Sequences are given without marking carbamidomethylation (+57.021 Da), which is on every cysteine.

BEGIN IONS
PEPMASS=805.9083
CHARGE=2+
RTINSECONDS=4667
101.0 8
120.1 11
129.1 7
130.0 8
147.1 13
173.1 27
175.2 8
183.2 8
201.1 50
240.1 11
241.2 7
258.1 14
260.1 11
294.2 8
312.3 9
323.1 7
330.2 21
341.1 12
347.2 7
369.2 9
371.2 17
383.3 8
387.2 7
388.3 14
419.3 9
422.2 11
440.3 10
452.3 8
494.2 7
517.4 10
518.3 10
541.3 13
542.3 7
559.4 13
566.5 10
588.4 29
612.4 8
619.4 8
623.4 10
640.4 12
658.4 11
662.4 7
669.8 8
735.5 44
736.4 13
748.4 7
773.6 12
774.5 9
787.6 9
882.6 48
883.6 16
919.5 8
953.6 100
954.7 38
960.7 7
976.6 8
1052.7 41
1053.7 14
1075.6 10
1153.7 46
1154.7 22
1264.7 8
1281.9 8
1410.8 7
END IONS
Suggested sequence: AEEQTVAFFAEQLK
Est. probability: 0.99
Modifications: none
Molecular formula: C73H111N17O24
Theoretical neutral mass: 1609.7988 Da
Share of listed intensity explained: 71%
Cleavages seen: 12 of 13
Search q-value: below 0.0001
Residues the ladder does not order: A1-E2
Assignments: y(1) +K = 147.1; y(2) +L = 260.1; y(3) +Q = 388.3; y(4) +E = 517.4; y(5) +A = 588.4; y(6) +F = 735.5; y(7) +F = 882.6; y(8) +A = 953.6; y(9) +V = 1052.7; y(10) +T = 1153.7; y(11) +Q = 1281.9; y(12) +E = 1410.8; b(2) +AE = 201.1; b(3) +E = 330.2; b(5) +QT = 559.4; b(6) +V = 658.4; y(1)-H2O = 129.1; y(1)-NH3 = 130.0; y(3)-NH3 = 371.2; y(11)-NH3 = 1264.7; b(2)-H2O = 183.2; b(3)-H2O = 312.3; b(4)-H2O = 440.3; b(5)-H2O = 541.3; b(6)-H2O = 640.4; a(2) = 173.1; immonium F = 120.1; y(6) 13C = 736.4; y(7) 13C = 883.6; y(8) 13C = 954.7; y(9) 13C = 1053.7; y(10) 13C = 1154.7

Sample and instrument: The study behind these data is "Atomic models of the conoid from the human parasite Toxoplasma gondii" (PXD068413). This one is from Toxoplasma gondii. The proteins had been digested by trypsin. The measurements were made on Orbitrap Eclipse. Fragment m/z values are accurate only to about 0.5.